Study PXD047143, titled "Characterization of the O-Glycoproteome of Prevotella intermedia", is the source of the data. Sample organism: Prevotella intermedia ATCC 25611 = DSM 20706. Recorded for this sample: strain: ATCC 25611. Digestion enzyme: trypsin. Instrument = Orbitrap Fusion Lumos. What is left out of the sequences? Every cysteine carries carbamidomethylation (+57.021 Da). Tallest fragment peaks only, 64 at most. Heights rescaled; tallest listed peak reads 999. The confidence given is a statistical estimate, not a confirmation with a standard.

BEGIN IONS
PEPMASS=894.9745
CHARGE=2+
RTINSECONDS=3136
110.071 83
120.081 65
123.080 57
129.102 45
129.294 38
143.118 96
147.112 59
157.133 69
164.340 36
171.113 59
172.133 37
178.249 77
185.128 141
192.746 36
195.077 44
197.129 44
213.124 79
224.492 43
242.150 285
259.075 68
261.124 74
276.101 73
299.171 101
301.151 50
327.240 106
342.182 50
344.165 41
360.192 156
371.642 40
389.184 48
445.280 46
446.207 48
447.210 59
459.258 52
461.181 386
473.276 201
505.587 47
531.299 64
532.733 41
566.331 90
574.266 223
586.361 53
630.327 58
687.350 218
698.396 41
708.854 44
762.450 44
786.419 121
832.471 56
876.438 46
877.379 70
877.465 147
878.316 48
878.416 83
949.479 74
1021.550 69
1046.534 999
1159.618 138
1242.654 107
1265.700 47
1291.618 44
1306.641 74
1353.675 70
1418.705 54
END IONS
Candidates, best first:
1) ALGIQM(+15.99)IPYVLICD(-18.01)GK (0.90)
Modified residues: oxidation on M6 and dehydration on D14
Molecular formula: C81H133N19O22S2
Monoisotopic mass: 1787.9314 Da
Error: +1.7 ppm
Explained intensity: 65%
Bond coverage: 11 of 15
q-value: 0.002
Neutral mass: 1787.934 Da
Stretches of unproven order: A1-L2, I4-M6, D14-G15
What each peak is:
129.102	y(1)-H2O
143.118	internal LG-CO
147.112	y(1)
157.133	a(2)
171.113	internal LG
185.128	b(2)
242.150	b(3)
261.124	internal M(+15.99)I
276.101	internal QM(+15.99)
299.171	internal GIQ
301.151	y(3)
360.192	internal PYV
389.184	internal IQM(+15.99)
446.207	internal GIQM(+15.99)
461.181	y(4)
473.276	internal IPYV
566.331	b(6)-CH4SO
574.266	y(5)
586.361	internal PYVLI
630.327	b(6)
687.350	y(6)
708.854	y(12)-H2O(2+)
786.419	y(7)
949.479	y(8)
1046.534	y(9)
1159.618	y(10)
1242.654	y(11)-CH4SO